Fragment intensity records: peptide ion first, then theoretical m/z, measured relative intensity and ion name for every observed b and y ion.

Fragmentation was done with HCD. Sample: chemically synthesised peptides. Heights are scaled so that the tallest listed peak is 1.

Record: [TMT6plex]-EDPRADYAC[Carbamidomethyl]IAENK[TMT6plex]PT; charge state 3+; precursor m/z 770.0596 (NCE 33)
217.118:0.04 y2+
359.213:0.04 b1+
457.232:0.05 b6++
474.240:1.00 b2+
574.376:0.02 y3+
654.298:0.03 b9++
688.419:0.04 y4+
698.361:0.07 y10++
710.840:0.03 b10++
746.359:0.03 b11++
810.880:0.04 b12++
817.462:0.04 y5+
888.499:0.06 y6+
917.970:0.84 y14++
1046.530:0.01 b14++
1076.521:0.04 b7+
1161.614:0.01 y8+
1395.714:0.03 y10+

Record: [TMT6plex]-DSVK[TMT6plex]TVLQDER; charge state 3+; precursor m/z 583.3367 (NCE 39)
175.119:0.72 y1+
304.162:1.00 y2+
345.197:0.18 b1+
419.188:0.03 y3+
432.229:0.09 b2+
444.781:0.15 b4++
495.305:0.27 b5++
544.839:0.43 b6++
547.247:0.05 y4+
601.381:0.29 b7++
609.356:0.03 y8++
658.890:0.06 y9++
660.331:0.10 y5+
665.411:0.18 b8++
702.406:0.26 y10++
722.924:0.71 b9++
759.400:0.04 y6+
787.445:0.25 b10++
860.447:0.06 y7+

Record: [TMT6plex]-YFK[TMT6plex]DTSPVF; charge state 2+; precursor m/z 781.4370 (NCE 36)
166.086:0.02 y1+
265.155:0.04 y2+
362.207:0.08 y3+
393.234:0.18 b1+
506.797:1.00 b4++
540.302:0.10 b2+
557.321:0.32 b5++
600.837:0.64 b6++
649.363:0.16 b7++
698.897:0.31 b8++
897.560:0.03 b3+
1012.587:0.16 b4+
1022.572:0.05 y7+
1113.635:0.08 b5+
1169.640:0.09 y8+
1200.667:0.11 b6+

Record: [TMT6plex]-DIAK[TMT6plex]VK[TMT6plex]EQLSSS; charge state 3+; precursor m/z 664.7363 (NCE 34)
106.050:0.06 y1+
193.082:0.21 y2+
280.114:0.06 y3+
345.197:1.00 b1+
393.198:0.02 y4+
443.792:0.30 b4++
458.281:0.30 b2+
493.326:0.23 b5++
521.257:0.04 y5+
529.318:0.21 b3+
671.955:0.23 b6++
732.445:0.11 y9++
736.476:0.17 b7++
767.964:0.23 y10++
800.505:0.30 b8++
824.506:0.47 y11++
886.576:0.06 b4+
900.564:0.11 b10++
985.645:0.04 b5+
1007.557:0.19 y7+
1106.625:0.11 y8+

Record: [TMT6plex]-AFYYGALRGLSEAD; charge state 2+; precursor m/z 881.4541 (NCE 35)
134.045:0.08 y1+
205.082:0.11 y2+
301.207:1.00 b1+
334.124:0.02 y3+
421.157:0.03 y4+
448.276:0.62 b2+
586.327:0.26 b8++
591.262:0.01 y6+
611.339:0.40 b3+
614.837:0.06 b9++
671.379:0.05 b10++
714.896:0.08 b11++
747.363:0.07 y7+
774.402:0.19 b4+
779.417:0.57 b12++
814.935:0.24 b13++
831.424:0.21 b5+
860.447:0.06 y8+
902.461:0.39 b6+
931.484:0.04 y9+
988.506:0.19 y10+
1015.545:0.13 b7+
1151.569:0.22 y11+
1171.646:0.01 b8+
1314.632:0.23 y12+
1461.701:0.23 y13+

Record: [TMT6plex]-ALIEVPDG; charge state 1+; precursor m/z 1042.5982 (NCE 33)
288.119:0.04 y3+
301.207:0.13 b1+
414.291:0.28 b2+
527.375:0.24 b3+
656.418:1.00 b4+
755.486:0.41 b5+
967.566:0.03 b7+

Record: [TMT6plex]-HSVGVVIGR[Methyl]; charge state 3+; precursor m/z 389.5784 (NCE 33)
184.118:0.17 b1++
189.135:0.32 y1+
227.634:0.28 b2++
229.658:0.04 y4++
246.156:0.45 y2+
277.168:0.08 b3++
305.679:0.40 b4++
355.213:0.03 b5++
359.240:1.00 y3+
367.229:0.70 b1+
454.261:0.83 b2+
458.309:0.99 y4+
553.330:0.20 b3+
557.377:0.16 y5+
610.351:0.87 b4+
614.398:0.90 y6+
709.419:0.22 b5+
713.467:0.02 y7+
808.488:0.02 b6+

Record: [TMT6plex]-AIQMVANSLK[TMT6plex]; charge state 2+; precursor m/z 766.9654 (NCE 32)
301.207:0.85 b1+
376.276:0.80 y1+
414.291:0.85 b2+
489.360:0.25 y2+
542.350:0.80 b3+
576.392:0.35 y3+
673.390:0.85 b4+
690.435:0.45 y4+
761.472:1.00 y5+
772.459:0.80 b5+
843.496:0.40 b6+
860.540:0.65 y6+
957.539:0.25 b7+
991.581:0.60 y7+
1044.571:0.30 b8+
1119.639:0.80 y8+
1157.655:0.25 b9+
1232.723:0.45 y9+

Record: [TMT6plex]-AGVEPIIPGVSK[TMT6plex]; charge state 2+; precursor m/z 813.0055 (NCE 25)
301.207:0.13 b1+
358.229:0.07 b2+
376.276:0.11 y1+
457.297:0.26 b3+
463.308:0.15 y2+
586.340:0.89 b4+
683.393:0.03 b5+
716.450:1.00 y5+
796.477:0.18 b6+
829.534:0.16 y6+
909.561:0.71 b7+
1039.671:0.77 y8+
1162.703:0.06 b10+
1168.714:0.20 y9+
1249.735:0.04 b11+
1267.782:0.05 y10+
1324.804:0.07 y11+